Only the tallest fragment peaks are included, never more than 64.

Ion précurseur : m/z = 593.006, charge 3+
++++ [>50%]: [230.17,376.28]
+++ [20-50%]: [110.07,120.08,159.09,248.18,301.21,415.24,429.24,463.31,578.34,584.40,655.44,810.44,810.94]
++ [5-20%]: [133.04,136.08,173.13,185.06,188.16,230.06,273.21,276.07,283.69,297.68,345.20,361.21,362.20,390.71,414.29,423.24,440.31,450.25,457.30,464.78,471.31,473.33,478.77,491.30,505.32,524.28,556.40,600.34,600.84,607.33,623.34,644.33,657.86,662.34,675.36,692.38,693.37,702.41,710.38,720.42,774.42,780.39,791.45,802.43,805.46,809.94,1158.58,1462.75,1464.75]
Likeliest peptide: (+229.16)-AIGLAWRSN(+0.98)DSK(+229.16), very strong
Mods: a TMT 6/10/11-plex tag on the N-terminus, deamidation on N9 and a TMT 6/10/11-plex tag on K12
Intensity explained: 42%
Backbone bonds with an ion: 10 of 11
Protein match: Receptor-type tyrosine-protein phosphatase eta (Ptprj, Q64455)
Protein positions: 371-382
Precursor neutral mass: 1775.996 Da
Residues the ladder does not order: W6-R7
Peak assignments: {"376.28": "y1", "463.31": "y2", "578.34": "y3", "693.37": "y4", "780.39": "y5", "301.21": "b1", "414.29": "b2", "471.31": "b3", "584.40": "b4", "655.44": "b5", "600.34": "b9 2+", "657.86": "b10 2+", "675.36": "y4-H2O", "273.21": "a1", "556.40": "a4", "159.09": "immonium W", "230.17": "tag ion", "600.84": "b9 2+ M+1"}

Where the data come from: The sample comes from Mus musculus.